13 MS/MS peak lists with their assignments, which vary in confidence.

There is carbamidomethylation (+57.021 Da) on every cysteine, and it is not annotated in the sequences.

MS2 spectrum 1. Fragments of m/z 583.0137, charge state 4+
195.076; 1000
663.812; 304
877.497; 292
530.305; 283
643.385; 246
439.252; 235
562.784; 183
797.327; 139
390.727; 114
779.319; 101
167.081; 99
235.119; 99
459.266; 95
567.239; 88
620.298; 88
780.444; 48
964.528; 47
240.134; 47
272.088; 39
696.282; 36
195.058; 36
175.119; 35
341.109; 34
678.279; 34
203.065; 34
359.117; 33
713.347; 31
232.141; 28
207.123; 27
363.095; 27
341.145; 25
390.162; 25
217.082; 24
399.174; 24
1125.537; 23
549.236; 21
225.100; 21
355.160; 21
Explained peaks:
175.12: y1 +R
232.14: y2 +G
459.27: y4 +NI
530.31: y5 +A
643.39: y6 +I
780.44: y7 +H
390.73: y7^2
877.50: y8 +P
439.25: y8^2
964.53: y9 +S
562.78: y10^2 +C
620.30: y11^2 +D
663.81: y12^2 +S
713.35: y13^2 +V
203.07: int(SD)
207.12: int(PH-CO)
235.12: int(PH)
363.10: int(SDC)
First choice: (+42.01)-QMEKDETVSDCSPHIANIGR (0.90)
Modified residues: acetylation on the N-terminus; Share of listed intensity explained: 54%; Source protein: F-actin-capping protein subunit beta (CAPZB, P47756); Neutral mass: 2328.026 Da

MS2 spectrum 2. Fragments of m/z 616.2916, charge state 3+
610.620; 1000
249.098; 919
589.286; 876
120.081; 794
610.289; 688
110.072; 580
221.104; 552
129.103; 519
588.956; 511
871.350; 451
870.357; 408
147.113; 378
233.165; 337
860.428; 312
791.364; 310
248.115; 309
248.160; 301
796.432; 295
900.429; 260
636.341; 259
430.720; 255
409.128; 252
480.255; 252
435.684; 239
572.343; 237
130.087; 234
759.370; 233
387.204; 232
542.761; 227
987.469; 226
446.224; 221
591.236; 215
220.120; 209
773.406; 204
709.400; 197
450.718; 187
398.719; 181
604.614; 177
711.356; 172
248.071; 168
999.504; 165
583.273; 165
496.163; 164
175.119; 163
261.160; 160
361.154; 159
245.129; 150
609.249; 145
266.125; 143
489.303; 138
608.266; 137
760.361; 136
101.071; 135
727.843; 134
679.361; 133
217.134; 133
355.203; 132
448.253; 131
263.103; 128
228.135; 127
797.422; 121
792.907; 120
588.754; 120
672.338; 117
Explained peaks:
147.11: y1 +K
248.16: y2 +T
489.30: y4 +LQ
636.34: y5 +M(+15.99)
773.41: y6 +H
387.20: y6^2
860.43: y7 +S
430.72: y7^2
480.26: y8^2 +V
711.36: y12^2
791.36: y13^2 +C
266.13: b2 +QH
129.10: y1-H2O
130.09: y1-NH3
572.34: y5-CH4SO
709.40: y6-CH4SO
355.20: y6-CH4SO^2
796.43: y7-CH4SO
398.72: y7-CH4SO^2
448.25: y8-CH4SO^2
679.36: y12-CH4SO^2
248.12: b2-H2O
249.10: b2-NH3
409.13: b3-NH3
496.16: b4-NH3
608.27: b5-H2O
609.25: b5-NH3
870.36: b7-H2O
871.35: b7-NH3
435.68: b7-H2O^2
101.07: a1
610.29: parent-H2O^3
610.62: parent-NH3^3
233.17: int(LF-CO)
248.07: int(CS)
261.16: int(LF)
263.10: int(FD)
361.15: int(CSL)
110.07: Imm-H
120.08: Imm-F
First choice: QHCSLFDVSHM(+15.99)LQTK (0.99)
Modified residues: oxidation on M11; Share of listed intensity explained: 69%; Source protein: Aminomethyltransferase, mitochondrial (AMT, P48728); Neutral mass: 1845.853 Da

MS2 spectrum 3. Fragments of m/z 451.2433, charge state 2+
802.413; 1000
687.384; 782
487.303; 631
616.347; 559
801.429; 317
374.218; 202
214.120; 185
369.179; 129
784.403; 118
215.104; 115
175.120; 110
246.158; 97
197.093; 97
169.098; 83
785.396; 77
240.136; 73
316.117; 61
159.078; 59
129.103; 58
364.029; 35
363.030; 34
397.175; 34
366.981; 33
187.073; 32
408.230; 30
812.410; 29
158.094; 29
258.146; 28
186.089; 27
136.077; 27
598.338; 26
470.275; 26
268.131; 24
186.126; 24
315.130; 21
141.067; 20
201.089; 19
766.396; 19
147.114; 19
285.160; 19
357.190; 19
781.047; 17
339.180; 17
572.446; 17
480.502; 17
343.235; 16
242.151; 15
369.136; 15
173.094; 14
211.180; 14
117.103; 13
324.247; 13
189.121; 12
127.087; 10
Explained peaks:
175.12: y1 +R
246.16: y2 +A
374.22: y3 +Q
487.30: y4 +L
616.35: y5 +E
687.38: y6 +A
802.41: y7 +N(+0.98)
215.10: b2 +VN(+0.98)
158.09: y1-NH3
357.19: y3-NH3
470.28: y4-NH3
598.34: y5-H2O
784.40: y7-H2O
197.09: b2-H2O
268.13: b3-H2O
397.18: b4-H2O
258.15: a3
159.08: int(N(+0.98)A-CO)
173.09: int(AE-CO)
187.07: int(N(+0.98)A)
201.09: int(AE)
242.15: int(LQ)
316.12: int(N(+0.98)AE)
First choice: VN(+0.98)AELQAR (0.95); VNAELQAR via the M+1 peak (0.05)
Modified residues: deamidation on N2; Share of listed intensity explained: 74%; Source protein: Apoptosis-inducing factor 1, mitochondrial (AIFM1, O95831); Neutral mass: 900.472 Da

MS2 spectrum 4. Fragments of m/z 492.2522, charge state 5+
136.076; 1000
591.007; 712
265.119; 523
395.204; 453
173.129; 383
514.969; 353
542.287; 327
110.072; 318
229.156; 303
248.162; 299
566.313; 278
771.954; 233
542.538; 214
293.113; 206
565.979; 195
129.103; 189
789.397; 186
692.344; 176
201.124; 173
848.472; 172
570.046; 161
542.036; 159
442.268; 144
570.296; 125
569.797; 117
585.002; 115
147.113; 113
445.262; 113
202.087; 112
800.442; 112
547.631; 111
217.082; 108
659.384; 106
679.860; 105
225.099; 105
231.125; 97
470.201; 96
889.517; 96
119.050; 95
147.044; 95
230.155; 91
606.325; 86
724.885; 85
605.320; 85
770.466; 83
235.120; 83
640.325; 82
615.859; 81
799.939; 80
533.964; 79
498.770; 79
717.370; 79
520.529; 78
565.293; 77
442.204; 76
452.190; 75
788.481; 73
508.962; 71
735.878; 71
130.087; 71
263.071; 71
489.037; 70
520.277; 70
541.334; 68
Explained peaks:
147.11: y1 +K
248.16: y2 +T
605.32: y5 +VEE
692.34: y6 +S
789.40: y7 +P
395.20: y7^2
799.94: y14^2
848.47: y15^2 +P
565.98: y15^3
293.11: b2 +YE
129.10: y1-H2O
130.09: y1-NH3
265.12: a2
110.07: Imm-H
136.08: Imm-Y
566.31: y15^3 13C
800.44: y14^2 13C
First choice: YESSASHPPPRPPKHPSVEETK (0.90)
Modified residues: none; Share of listed intensity explained: 41%; Source protein: Protein THEMIS (THEMIS, Q8N1K5); Neutral mass: 2456.225 Da

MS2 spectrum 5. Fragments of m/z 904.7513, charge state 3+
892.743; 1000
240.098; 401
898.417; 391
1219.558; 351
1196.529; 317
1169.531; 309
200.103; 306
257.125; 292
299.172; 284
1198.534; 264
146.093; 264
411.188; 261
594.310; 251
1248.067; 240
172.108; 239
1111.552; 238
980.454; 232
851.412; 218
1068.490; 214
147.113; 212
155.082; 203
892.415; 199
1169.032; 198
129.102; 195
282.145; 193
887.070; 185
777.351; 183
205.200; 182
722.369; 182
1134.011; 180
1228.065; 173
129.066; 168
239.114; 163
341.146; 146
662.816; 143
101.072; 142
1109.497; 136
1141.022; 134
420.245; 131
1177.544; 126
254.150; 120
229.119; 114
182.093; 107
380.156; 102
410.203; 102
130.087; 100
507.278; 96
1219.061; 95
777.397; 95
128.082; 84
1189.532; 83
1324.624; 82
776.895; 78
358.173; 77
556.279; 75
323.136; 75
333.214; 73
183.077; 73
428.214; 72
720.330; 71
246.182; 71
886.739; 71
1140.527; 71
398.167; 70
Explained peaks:
147.11: y1 +K
246.18: y2 +V
333.21: y3 +S
420.25: y4 +S
507.28: y5 +S
594.31: y6 +S
722.37: y7 +Q
851.41: y8 +E
980.45: y9 +E
1109.50: y10 +E
1196.53: y11 +S
1324.62: y12 +K
662.82: y12^2
720.33: y13^2 +D
777.35: y14^2 +N
129.10: y1-H2O
130.09: y1-NH3
240.10: b2-H2O
299.17: int(QAV)
358.17: int(KND)
428.21: int(QAVE)
101.07: Imm-Q
First choice: EQSKQAVEMKNDKSEEEQSSSSVK (0.90)
Modified residues: none; Share of listed intensity explained: 31%; Source protein: Heterogeneous nuclear ribonucleoproteins C1/C2 (HNRNPC, P07910); Neutral mass: 2711.232 Da

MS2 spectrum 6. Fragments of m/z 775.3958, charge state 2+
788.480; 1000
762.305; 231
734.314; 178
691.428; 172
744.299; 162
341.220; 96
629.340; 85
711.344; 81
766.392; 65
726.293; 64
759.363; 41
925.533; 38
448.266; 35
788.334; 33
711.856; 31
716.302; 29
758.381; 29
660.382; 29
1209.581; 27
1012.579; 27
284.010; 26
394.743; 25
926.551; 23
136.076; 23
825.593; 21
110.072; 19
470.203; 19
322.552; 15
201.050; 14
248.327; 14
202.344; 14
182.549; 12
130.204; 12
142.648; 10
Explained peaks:
341.22: y3 +PPK
691.43: y6 +PPR
788.48: y7 +P
394.74: y7^2
925.53: y8 +H
1012.58: y9 +S
629.34: y12^2 +SSA
762.31: b7
1209.58: b11
744.30: b7-H2O
734.31: a7
766.39: parent-H2O^2
448.27: int(PPPR)
110.07: Imm-H
136.08: Imm-Y
First choice: YESSASHPPPRPPK (0.90)
Modified residues: none; Share of listed intensity explained: 81%; Source protein: Protein THEMIS (THEMIS, Q8N1K5); Neutral mass: 1548.777 Da

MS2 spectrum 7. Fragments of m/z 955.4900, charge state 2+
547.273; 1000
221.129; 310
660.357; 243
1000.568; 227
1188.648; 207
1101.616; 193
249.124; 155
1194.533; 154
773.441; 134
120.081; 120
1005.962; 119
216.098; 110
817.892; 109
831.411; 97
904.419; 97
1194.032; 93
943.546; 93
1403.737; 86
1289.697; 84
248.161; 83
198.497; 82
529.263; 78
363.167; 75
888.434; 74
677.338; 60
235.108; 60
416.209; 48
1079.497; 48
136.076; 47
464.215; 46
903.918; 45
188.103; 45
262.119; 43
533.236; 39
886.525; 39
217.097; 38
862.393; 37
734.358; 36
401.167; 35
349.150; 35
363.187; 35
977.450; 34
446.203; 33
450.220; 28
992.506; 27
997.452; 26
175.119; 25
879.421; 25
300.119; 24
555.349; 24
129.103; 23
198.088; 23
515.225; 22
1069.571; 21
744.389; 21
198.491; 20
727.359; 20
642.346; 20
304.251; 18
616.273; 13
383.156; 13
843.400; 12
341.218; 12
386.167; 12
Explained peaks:
248.16: y2 +TK
363.19: y3 +D
450.22: y4 +S
547.27: y5 +P
660.36: y6 +L
773.44: y7 +L
886.53: y8 +L
943.55: y9 +G
1000.57: y10 +G
1101.62: y11 +T
1188.65: y12 +S
1289.70: y13 +T
1403.74: y14 +N
129.10: y1-H2O
529.26: y5-H2O
642.35: y6-H2O
188.10: int(NT-CO)
198.09: int(NT-H2O)
216.10: int(NT)
221.13: int(TF-CO)
249.12: int(TF)
262.12: int(FN)
300.12: int(PSD)
341.22: int(GGLL)
363.17: int(TFN)
401.17: int(PSDT)
464.22: int(TFNT)
120.08: Imm-F
First choice: TR(+0.98)TFNTSTGGLLLPSDTK (0.80); TRTFNTSTGGLLLPSDTK via the M+1 peak (0.05)
Source protein: X-ray repair cross-complementing protein 6 (XRCC6, P12956); Neutral mass: 1908.965 Da

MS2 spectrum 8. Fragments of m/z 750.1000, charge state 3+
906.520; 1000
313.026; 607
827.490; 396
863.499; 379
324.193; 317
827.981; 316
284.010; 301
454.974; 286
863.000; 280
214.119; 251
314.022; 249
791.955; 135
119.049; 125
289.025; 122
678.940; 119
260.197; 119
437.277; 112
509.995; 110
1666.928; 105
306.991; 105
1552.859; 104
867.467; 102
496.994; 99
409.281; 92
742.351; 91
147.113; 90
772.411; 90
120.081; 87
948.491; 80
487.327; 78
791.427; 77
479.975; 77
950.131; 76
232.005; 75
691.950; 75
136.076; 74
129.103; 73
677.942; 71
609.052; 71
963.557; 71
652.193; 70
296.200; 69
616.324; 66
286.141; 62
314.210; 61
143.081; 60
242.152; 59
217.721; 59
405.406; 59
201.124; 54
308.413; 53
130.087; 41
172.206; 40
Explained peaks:
147.11: y1 +K
260.20: y2 +I
487.33: y4 +NI
791.96: y14^2
827.49: y15^2 +A
863.00: y16^2 +A
906.52: y17^2 +S
324.19: b3 +(-17.03)-QVL
437.28: b4 +L
129.10: y1-H2O
130.09: y1-NH3
296.20: a3
409.28: a4
314.21: int(LLS)
863.50: y16^2 13C
First choice: (-17.03)-QVLLSAAEAAEVILRVDNIIK (0.90)
Modified residues: cyclisation to pyroglutamate on the N-terminus; Share of listed intensity explained: 41%; Source protein: T-complex protein 1 subunit beta (CCT2, P78371); Neutral mass: 2247.278 Da

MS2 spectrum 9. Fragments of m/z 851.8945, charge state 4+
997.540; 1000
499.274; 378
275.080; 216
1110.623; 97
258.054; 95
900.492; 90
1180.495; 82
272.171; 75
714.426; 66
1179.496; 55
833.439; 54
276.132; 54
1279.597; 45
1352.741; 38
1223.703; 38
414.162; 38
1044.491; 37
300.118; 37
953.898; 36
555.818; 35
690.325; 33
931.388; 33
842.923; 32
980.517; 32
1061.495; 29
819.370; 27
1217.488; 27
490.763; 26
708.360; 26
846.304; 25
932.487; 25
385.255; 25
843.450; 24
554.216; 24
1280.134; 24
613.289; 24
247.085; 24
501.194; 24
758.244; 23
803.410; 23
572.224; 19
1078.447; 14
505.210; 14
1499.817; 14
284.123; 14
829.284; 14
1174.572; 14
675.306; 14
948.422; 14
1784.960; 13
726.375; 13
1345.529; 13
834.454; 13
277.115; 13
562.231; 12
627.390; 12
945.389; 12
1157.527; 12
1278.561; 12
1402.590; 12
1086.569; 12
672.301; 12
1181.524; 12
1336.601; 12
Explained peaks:
272.17: y2 +PR
385.26: y3 +I
627.39: y5 +NK
714.43: y6 +S
900.49: y8 +GE
997.54: y9 +P
499.27: y9^2
1110.62: y10 +L
555.82: y10^2
1223.70: y11 +L
1352.74: y12 +E
1499.82: y13 +F
1280.13: y22^2
275.08: b2 +CN
846.30: b8
980.52: y9-NH3
490.76: y9-NH3^2
258.05: b2-NH3
758.24: b7-NH3
829.28: b8-NH3
247.09: a2
284.12: int(PGE)
300.12: int(PDS)
414.16: int(NPDS)
501.19: int(PDSNS)
505.21: int(PMFE)
613.29: int(PGESNK)
First choice: CNPDSNSAN(+0.98)CLEEKGPMFELLPGESNKIPR (0.70); CNPDSNSANCLEEKGPMFELLPGESNKIPR via the M+1 peak (0.15)
Source protein: Serglycin (SRGN, P10124); Neutral mass: 3403.549 Da

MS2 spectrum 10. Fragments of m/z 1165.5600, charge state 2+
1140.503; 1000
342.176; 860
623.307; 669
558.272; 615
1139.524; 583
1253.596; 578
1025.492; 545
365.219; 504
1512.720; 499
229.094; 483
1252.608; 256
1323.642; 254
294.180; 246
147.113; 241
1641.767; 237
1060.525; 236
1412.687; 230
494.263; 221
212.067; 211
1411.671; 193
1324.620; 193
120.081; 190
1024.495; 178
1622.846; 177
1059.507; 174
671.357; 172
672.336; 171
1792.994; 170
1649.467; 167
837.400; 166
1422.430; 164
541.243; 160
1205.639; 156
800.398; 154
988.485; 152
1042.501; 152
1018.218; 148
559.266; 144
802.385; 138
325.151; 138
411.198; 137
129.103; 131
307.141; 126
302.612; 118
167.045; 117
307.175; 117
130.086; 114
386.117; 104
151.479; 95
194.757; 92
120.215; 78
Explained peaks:
147.11: y1 +K
294.18: y2 +F
365.22: y3 +A
494.26: y4 +E
623.31: y5 +E
837.40: y7 +N(+0.98)V
1025.49: y9 +ST
1140.50: y10 +D
1253.60: y11 +L
1324.62: y12 +A
1411.67: y13 +S
1512.72: y14 +T
1641.77: y15 +E
229.09: b2 +NN
342.18: b3 +L
129.10: y1-H2O
130.09: y1-NH3
1042.50: y19-H2O^2
212.07: b2-NH3
325.15: b3-NH3
411.20: b4-H2O
558.27: b5-H2O
671.36: b6-H2O
672.34: b6-NH3
800.40: b7-H2O
988.49: b9-H2O
1059.51: b10-H2O
120.08: Imm-F
First choice: NNLSFIETSALDSTN(+0.98)VEEAFK (0.99)
Modified residues: deamidation on N15; Share of listed intensity explained: 70%; Source protein: Ras-related protein Rab-11B (RAB11B, Q15907); Neutral mass: 2329.105 Da

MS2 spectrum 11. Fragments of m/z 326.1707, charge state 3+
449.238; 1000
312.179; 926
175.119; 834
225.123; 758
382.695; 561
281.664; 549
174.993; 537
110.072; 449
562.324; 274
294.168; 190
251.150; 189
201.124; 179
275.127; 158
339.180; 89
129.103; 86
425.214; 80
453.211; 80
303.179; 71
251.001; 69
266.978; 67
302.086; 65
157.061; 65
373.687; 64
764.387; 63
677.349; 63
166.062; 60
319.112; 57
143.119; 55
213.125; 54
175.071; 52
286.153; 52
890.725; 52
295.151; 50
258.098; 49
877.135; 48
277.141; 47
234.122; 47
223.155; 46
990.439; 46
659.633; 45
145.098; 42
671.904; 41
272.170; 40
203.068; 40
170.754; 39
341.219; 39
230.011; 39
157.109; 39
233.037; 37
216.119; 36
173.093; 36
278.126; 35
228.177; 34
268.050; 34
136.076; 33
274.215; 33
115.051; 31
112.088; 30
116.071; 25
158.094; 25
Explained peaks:
175.12: y1 +R
312.18: y2 +H
449.24: y3 +H
225.12: y3^2
562.32: y4 +I
281.66: y4^2
677.35: y5 +D
339.18: y5^2
764.39: y6 +S
382.70: y6^2
213.13: b2 +(+42.01)-GL
157.11: y1-H2O
158.09: y1-NH3
294.17: y2-H2O
295.15: y2-NH3
373.69: y6-H2O^2
175.07: int(SD-CO)
201.12: int(LS)
203.07: int(SD)
223.16: int(IH-CO)
251.15: int(IH)
275.13: int(HH)
453.21: int(SDIH)
110.07: Imm-H
112.09: Imm-R-NH3
First choice: (+42.01)-GLSDIHHR (0.99)
Modified residues: acetylation on the N-terminus; Share of listed intensity explained: 76%; Source protein: Abasic site processing protein HMCES (HMCES, Q96FZ2); Neutral mass: 975.490 Da

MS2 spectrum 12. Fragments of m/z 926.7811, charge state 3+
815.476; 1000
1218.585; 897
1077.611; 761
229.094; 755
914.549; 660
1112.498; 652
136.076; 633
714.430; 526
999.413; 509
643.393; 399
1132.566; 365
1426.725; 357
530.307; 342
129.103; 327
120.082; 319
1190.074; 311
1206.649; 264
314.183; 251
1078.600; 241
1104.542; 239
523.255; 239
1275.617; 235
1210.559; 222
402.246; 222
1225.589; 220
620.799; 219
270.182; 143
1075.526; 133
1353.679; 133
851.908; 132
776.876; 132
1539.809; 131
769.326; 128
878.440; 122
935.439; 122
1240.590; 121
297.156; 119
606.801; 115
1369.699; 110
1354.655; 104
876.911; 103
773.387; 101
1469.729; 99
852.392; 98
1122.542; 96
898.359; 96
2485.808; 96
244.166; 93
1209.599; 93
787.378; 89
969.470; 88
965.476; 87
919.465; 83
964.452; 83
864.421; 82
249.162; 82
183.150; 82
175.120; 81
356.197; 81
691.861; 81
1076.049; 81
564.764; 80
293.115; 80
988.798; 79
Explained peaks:
523.26: y5
769.33: y7 +MD
898.36: y8 +E
999.41: y9 +T
1112.50: y10 +L
1225.59: y11 +I
1075.53: y20^2
1132.57: y22^2 +GG
1190.07: y23^2 +D
1218.59: y24^2 +G
229.09: b3 +GGN
776.88: b17^2
129.10: y1-H2O
356.20: int(INQ)
First choice: GGNIGDGGGAADRVINQILTEMDGMSTK via the M+1 peak (0.90)
Modified residues: none; Share of listed intensity explained: 32%; Source protein: Transitional endoplasmic reticulum ATPase (VCP, P55072); Neutral mass: 2777.321 Da (M+1 peak)

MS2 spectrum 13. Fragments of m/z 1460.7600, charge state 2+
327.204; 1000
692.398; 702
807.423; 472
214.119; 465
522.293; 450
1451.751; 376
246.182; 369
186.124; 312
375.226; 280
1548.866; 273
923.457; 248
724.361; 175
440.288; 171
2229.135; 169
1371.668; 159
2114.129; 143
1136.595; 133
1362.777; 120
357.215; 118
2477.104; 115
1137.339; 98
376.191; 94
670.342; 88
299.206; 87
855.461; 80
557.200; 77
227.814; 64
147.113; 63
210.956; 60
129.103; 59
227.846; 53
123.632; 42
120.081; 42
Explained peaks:
147.11: y1 +K
246.18: y2 +V
375.23: y3 +E
522.29: y4 +F
692.40: y6 +GI
807.42: y7 +D
1136.60: y10 +TID
1362.78: y12 +IL
1548.87: y14 +VS
2114.13: b20
2229.14: b21 +D
129.10: y1-H2O
357.22: y3-H2O
1451.75: parent-H2O^2
120.08: Imm-F
First choice: HVLIFDLGGGTFDVSILTIDDGIFEVK (0.90)
Modified residues: none; Share of listed intensity explained: 53%; Source protein: Heat shock 70 kDa protein 1-like (HSPA1L, P34931); Neutral mass: 2919.505 Da

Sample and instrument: The sample is from Homo sapiens. The digest was prepared with trypsin. Fragmentation: HCD.